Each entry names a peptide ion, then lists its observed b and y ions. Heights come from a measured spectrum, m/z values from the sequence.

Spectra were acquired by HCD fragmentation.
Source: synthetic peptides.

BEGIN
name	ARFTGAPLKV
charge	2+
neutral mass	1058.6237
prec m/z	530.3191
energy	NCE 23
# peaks
- 942.552/2% [b9+]
- 832.493/2% [y8+]
- 814.457/100% [b8+]
- 701.373/2% [b7+]
- 685.424/1% [y7+]
- 604.320/39% [b6+]
- 584.377/1% [y6+]
- 533.283/1% [b5+]
- 527.355/1% [y5+]
- 476.262/1% [b4+]
- 471.780/14% [b9++]
- 456.318/10% [y4+]
- 407.732/2% [b8++]
- 375.214/1% [b3+]
- 359.265/1% [y3+]
- 351.190/14% [b7++]
- 302.664/1% [b6++]
- 246.181/25% [y2+]
- 228.146/1% [b2+]
- 118.086/1% [y1+]
END

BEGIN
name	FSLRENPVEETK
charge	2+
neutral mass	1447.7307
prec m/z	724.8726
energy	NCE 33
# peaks
- 1302.632/20% [b11+]
- 1301.670/1% [y11+]
- 1214.638/2% [y10+]
- 1201.585/75% [b10+]
- 1101.553/2% [y9+]
- 1072.542/73% [b9+]
- 945.452/6% [y8+]
- 943.500/53% [b8+]
- 844.431/5% [b7+]
- 816.410/5% [y7+]
- 747.378/77% [b6+]
- 702.367/23% [y6+]
- 651.338/6% [y11++]
- 633.336/9% [b5+]
- 607.822/3% [y10++]
- 601.296/7% [b10++]
- 551.280/2% [y9++]
- 536.775/14% [b9++]
- 506.246/29% [y4+]
- 504.293/9% [b4+]
- 472.253/13% [b8++]
- 422.719/25% [b7++]
- 377.203/25% [y3+]
- 374.193/12% [b6++]
- 248.160/100% [y2+]
- 235.108/6% [b2+]
- 147.113/44% [y1+]
END

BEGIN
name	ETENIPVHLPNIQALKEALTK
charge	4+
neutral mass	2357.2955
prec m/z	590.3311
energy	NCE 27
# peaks
- 1325.779/1% [y12+]
- 1001.599/1% [y9+]
- 886.525/6% [y16++]
- 873.540/1% [y8+]
- 837.999/1% [y15++]
- 802.503/1% [y7+]
- 788.464/5% [y14++]
- 778.907/1% [b14++]
- 743.758/2% [y20+++]
- 738.071/1% [b20+++]
- 719.935/5% [y13++]
- 710.076/12% [y19+++]
- 689.419/1% [y6+]
- 667.061/11% [y18+++]
- 663.393/13% [y12++]
- 629.047/12% [y17+++]
- 614.867/1% [y11++]
- 591.352/100% [y16+++]
- 587.267/1% [b5+]
- 561.324/1% [y5+]
- 559.002/3% [y15+++]
- 557.845/1% [y10++]
- 525.979/12% [y14+++]
- 501.303/1% [y9++]
- 480.292/1% [y13+++]
- 442.598/1% [y12+++]
- 437.274/1% [y8++]
- 401.755/1% [y7++]
- 372.233/1% [y10+++]
- 248.160/1% [y2+]
- 231.098/2% [b2+]
- 147.113/1% [y1+]
END

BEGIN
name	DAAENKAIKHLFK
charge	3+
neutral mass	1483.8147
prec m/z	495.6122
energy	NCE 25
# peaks
- 941.505/1% [b9+]
- 856.540/2% [y7+]
- 813.410/3% [b8+]
- 785.503/2% [y6+]
- 700.326/3% [b7+]
- 685.401/4% [y12++]
- 672.419/4% [y5+]
- 669.862/14% [b12++]
- 649.883/100% [y11++]
- 614.364/23% [y10++]
- 596.328/5% [b11++]
- 549.843/12% [y9++]
- 544.324/7% [y4+]
- 539.786/1% [b10++]
- 428.774/2% [y7++]
- 407.265/2% [y3+]
- 393.255/1% [y6++]
- 387.151/1% [b4+]
- 350.667/1% [b7++]
- 336.713/2% [y5++]
- 315.148/1% [b6++]
- 294.181/5% [y2+]
- 272.666/6% [y4++]
- 258.108/6% [b3+]
- 204.136/1% [y3++]
- 187.071/32% [b2+]
- 147.113/9% [y1+]
END

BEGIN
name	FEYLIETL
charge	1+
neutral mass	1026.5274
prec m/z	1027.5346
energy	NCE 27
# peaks
- 896.440/4% [b7+]
- 795.392/6% [b6+]
- 751.424/1% [y6+]
- 666.350/17% [b5+]
- 588.360/2% [y5+]
- 553.266/62% [b4+]
- 475.276/3% [y4+]
- 440.182/100% [b3+]
- 362.192/3% [y3+]
- 277.118/41% [b2+]
- 233.150/6% [y2+]
- 132.102/2% [y1+]
END

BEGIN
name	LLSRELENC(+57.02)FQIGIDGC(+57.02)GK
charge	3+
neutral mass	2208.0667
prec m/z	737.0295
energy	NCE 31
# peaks
- 1390.678/12% [b11+]
- 1262.620/15% [b10+]
- 1254.561/3% [y11+]
- 1115.551/24% [b9+]
- 1094.530/6% [y10+]
- 1048.499/2% [y18++]
- 991.957/5% [y17++]
- 955.521/24% [b8+]
- 947.461/11% [y9+]
- 841.478/21% [b7+]
- 819.403/50% [y8+]
- 752.385/3% [b12++]
- 712.435/10% [b6+]
- 706.319/100% [y7+]
- 695.843/5% [b11++]
- 649.297/14% [y6+]
- 631.814/7% [b10++]
- 599.351/4% [b5+]
- 558.279/19% [b9++]
- 536.213/31% [y5+]
- 478.264/8% [b8++]
- 470.309/2% [b4+]
- 421.186/34% [y4+]
- 410.205/2% [y8++]
- 364.165/7% [y3+]
- 314.207/2% [b3+]
- 227.175/11% [b2+]
- 204.134/9% [y2+]
- 147.113/9% [y1+]
END

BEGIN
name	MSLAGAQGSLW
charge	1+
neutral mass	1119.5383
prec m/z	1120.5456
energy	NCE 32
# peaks
- 803.372/41% [b9+]
- 716.340/44% [b8+]
- 661.330/28% [y6+]
- 659.318/61% [b7+]
- 590.293/100% [y5+]
- 531.260/96% [b6+]
- 460.222/42% [b5+]
- 403.201/67% [b4+]
- 332.164/92% [b3+]
- 318.181/80% [y2+]
- 219.080/44% [b2+]
- 205.097/80% [y1+]
END